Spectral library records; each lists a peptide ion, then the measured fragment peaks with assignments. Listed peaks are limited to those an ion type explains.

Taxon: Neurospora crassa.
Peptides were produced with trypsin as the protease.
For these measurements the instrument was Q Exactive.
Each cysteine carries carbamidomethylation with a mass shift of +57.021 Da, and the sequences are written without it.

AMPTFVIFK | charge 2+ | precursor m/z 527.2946
120.081		51 <immonium F>
129.103		100 <y1-18>
130.087		23 <y1-17>
147.113		47 <y1>
175.090		70 <a2>
203.085		10 <b2>
276.172		5 <y2-18>
294.182		42 <y2>
328.166		24 <internal PTF-18>
346.178		36 <internal PTF>
348.195		20 <internal TFV>
360.229		5 <internal FVI>
407.266		25 <y3>
417.250		23 <y7-18^2>
426.253		11 <y7^2>
445.246		51 <internal PTFV>
506.343		6 <y4>
558.330		11 <internal PTFVI>
653.406		20 <y5>
754.453		24 <y6>
851.497		12 <y7>
Confidence: firm